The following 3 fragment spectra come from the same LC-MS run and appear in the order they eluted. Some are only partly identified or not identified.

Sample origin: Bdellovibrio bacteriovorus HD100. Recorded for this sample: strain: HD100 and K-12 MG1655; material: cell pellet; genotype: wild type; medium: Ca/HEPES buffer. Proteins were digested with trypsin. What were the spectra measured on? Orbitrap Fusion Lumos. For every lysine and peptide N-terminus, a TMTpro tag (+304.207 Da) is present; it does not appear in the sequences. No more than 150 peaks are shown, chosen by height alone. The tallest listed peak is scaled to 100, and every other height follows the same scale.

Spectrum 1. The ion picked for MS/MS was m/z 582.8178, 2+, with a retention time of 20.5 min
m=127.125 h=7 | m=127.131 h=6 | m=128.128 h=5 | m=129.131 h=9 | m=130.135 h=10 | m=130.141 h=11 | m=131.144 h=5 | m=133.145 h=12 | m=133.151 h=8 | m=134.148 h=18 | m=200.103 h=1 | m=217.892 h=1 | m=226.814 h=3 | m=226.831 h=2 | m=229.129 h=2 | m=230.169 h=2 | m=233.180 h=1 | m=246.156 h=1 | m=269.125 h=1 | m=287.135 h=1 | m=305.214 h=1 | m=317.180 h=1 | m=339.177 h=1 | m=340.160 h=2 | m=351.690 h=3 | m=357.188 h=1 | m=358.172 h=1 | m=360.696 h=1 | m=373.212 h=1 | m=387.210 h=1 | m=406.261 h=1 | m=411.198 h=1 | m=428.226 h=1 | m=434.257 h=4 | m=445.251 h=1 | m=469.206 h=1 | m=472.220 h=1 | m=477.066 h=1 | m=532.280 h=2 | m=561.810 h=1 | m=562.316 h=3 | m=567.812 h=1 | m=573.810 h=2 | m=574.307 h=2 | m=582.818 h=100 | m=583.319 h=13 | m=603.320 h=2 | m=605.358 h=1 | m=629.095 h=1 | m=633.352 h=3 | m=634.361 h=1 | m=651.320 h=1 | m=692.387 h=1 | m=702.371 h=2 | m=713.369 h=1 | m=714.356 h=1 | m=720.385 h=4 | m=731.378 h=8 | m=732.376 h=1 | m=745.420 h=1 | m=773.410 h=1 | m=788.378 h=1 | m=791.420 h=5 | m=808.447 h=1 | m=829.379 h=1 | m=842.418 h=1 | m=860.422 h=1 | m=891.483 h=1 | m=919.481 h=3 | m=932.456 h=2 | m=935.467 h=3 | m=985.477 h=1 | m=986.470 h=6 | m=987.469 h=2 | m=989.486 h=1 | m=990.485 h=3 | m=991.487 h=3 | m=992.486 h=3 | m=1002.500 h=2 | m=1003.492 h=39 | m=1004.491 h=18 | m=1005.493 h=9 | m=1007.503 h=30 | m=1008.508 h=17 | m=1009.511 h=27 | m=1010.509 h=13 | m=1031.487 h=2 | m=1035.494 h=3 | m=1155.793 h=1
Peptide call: EQASAQAR
Assignment confidence: very strong
Theoretical neutral mass: 1163.6219 Da
Precursor error: -0.8 ppm
Bonds covered: 6 of 7
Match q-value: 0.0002
Peak labels:
127.13	reporter
127.13	reporter
128.13	reporter
129.13	reporter
130.14	reporter
130.14	reporter
131.14	reporter
133.15	reporter
133.15	reporter
134.15	reporter
229.13	y2-NH3
246.16	y2
269.13	internal-QAS-H2O
287.14	internal-QAS
305.21	tag ion
357.19	y3-NH3
358.17	internal-QASA
406.26	a1
428.23	y4-NH3
434.26	b1
445.25	y4
532.28	y5
562.32	b2
573.81	parent-H2O^2+
574.31	parent-NH3^2+
582.82	parent^2+
583.32	parent^2+ M+1
603.32	y6
605.36	a3
633.35	b3
634.36	b3 M+1
692.39	a4
702.37	b4-H2O
713.37	y7-H2O
714.36	y7-NH3
720.39	b4
731.38	y7
732.38	y7 M+1
773.41	b5-H2O
791.42	b5
891.48	a6
919.48	b6

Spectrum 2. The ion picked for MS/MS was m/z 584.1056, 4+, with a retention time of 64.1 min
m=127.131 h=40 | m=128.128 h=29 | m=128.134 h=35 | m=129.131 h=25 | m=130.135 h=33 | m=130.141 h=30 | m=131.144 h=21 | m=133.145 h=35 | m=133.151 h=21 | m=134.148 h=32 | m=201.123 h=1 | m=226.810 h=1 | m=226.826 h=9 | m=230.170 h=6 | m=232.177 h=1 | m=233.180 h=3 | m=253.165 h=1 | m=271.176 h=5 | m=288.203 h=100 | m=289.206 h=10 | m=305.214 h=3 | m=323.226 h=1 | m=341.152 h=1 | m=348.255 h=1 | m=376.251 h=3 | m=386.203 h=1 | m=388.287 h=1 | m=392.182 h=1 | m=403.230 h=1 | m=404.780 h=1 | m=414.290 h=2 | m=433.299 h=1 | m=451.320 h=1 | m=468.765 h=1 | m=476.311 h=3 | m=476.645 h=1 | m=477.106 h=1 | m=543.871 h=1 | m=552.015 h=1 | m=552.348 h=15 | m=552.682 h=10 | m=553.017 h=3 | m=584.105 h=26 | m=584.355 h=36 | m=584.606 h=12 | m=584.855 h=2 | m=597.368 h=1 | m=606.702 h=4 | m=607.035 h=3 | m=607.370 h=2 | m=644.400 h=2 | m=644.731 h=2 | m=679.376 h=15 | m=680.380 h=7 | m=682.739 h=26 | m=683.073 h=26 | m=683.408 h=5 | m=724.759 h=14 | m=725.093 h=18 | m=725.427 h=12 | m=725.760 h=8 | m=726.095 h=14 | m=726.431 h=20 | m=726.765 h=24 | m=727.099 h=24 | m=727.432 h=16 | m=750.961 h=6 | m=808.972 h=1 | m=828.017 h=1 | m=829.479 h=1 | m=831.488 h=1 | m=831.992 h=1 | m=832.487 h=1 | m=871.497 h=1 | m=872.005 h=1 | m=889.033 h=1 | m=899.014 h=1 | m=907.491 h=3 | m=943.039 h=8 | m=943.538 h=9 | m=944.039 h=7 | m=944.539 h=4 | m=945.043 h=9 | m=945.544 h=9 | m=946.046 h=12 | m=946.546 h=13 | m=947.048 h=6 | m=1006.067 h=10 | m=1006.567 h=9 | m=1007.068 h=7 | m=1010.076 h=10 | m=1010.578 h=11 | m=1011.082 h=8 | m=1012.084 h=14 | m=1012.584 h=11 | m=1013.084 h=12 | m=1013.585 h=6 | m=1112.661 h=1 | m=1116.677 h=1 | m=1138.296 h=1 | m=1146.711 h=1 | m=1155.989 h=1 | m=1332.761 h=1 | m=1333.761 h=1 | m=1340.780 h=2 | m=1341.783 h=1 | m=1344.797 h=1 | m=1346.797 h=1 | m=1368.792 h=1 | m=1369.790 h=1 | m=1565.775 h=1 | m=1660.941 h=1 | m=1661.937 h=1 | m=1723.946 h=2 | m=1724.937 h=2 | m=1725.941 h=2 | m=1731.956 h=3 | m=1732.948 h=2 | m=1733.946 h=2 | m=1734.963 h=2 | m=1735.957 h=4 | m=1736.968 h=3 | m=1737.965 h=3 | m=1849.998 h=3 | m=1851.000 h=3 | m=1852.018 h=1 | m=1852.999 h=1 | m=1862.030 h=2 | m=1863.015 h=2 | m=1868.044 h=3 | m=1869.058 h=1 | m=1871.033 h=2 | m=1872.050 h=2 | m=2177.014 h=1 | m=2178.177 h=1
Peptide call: AKKGELDYLDLR
Assignment confidence: weak
Runners-up: AKKGELDYIDLR - weak
These differ only by I and L, which have the same mass.
Peak labels, taking the likeliest candidate:
127.13	reporter
128.13	reporter
128.13	reporter
129.13	reporter
130.14	reporter
130.14	reporter
131.14	reporter
133.15	reporter
133.15	reporter
134.15	reporter
271.18	y2-NH3
288.20	y2
289.21	y2 M+1
305.21	tag ion
348.26	a1
376.25	b1
386.20	y3-NH3
392.18	internal-LDY
403.23	y3
404.78	b2^2+
414.29	b3^3+
433.30	b4^3+
476.31	b5^3+
476.65	b5^3+ M+1
552.35	b7^3+
552.68	b7^3+ M+1
553.02	b7^3+ M+2
584.11	parent^4+
584.36	parent^4+ M+1
584.61	parent^4+ M+2
584.86	parent^4+ M+3
606.70	b8^3+
607.04	b8^3+ M+1
607.37	b8^3+ M+2
644.40	b9^3+
644.73	b9^3+ M+1
679.38	y5
680.38	y5 M+1
682.74	b10^3+
683.07	b10^3+ M+1
683.41	b10^3+ M+2
828.02	b7^2+
907.49	y7

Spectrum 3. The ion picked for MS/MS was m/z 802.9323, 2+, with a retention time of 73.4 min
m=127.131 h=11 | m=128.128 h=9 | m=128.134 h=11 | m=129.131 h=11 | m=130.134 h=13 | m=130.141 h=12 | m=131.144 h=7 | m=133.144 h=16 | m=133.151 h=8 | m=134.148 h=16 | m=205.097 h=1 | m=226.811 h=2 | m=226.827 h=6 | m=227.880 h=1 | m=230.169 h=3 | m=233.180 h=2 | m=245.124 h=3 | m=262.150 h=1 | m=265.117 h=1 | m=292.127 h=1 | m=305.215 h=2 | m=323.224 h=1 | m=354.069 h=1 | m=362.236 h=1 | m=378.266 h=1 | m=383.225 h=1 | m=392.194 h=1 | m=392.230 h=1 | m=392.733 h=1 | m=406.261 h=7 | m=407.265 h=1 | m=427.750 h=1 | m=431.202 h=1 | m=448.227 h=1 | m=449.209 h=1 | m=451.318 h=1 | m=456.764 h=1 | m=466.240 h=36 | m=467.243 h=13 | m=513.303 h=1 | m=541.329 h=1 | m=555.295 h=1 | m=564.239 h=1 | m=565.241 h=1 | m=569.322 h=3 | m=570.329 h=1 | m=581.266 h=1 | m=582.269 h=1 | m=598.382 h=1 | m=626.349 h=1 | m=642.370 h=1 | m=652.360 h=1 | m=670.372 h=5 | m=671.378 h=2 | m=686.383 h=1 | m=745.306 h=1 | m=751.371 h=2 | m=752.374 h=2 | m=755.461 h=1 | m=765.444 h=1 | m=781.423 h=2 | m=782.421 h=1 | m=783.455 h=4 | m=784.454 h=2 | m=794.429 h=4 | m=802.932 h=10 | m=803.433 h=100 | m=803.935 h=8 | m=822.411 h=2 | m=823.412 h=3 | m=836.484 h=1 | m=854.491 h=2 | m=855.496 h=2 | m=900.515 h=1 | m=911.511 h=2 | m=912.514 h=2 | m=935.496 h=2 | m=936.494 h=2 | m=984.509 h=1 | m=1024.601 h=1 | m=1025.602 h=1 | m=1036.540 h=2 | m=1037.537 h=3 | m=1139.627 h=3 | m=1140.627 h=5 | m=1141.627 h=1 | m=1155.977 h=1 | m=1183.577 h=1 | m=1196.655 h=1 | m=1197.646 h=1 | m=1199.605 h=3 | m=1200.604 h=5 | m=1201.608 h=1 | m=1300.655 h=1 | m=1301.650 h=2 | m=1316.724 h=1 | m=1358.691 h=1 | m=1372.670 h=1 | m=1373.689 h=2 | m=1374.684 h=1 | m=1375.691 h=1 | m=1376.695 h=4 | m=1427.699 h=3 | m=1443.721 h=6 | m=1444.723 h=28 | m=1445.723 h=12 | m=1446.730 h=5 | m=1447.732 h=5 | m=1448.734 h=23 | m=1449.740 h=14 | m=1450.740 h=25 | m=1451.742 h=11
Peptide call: TYTIAGLDGFSR
Assignment confidence: very strong
Theoretical neutral mass: 1603.8531 Da
Precursor error: -1.9 ppm
Bonds covered: 10 of 11
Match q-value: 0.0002
Peak labels:
127.13	reporter
128.13	reporter
128.13	reporter
129.13	reporter
130.13	reporter
130.14	reporter
131.14	reporter
133.14	reporter
133.15	reporter
134.15	reporter
245.12	y2-NH3
262.15	y2
292.13	internal-GFS
305.22	tag ion
378.27	a1
392.19	y3-NH3
406.26	b1
407.27	b1 M+1
448.23	y4-H2O
449.21	y4-NH3
466.24	y4
467.24	y4 M+1
541.33	a2
564.24	y5-NH3
565.24	y5-NH3 M+1
569.32	b2
570.33	b2 M+1
581.27	y5
642.37	a3
652.36	b3-H2O
670.37	b3
671.38	b3 M+1
751.37	y7
755.46	a4
765.44	b4-H2O
783.46	b4
784.45	b4 M+1
794.43	parent-NH3^2+
802.93	parent^2+
822.41	y8
836.48	b5-H2O
854.49	b5
855.50	b5 M+1
911.51	b6
912.51	b6 M+1
935.50	y9
936.49	y9 M+1
1024.60	b7
1025.60	b7 M+1
1036.54	y10
1139.63	b8
1196.66	b9
1199.61	y11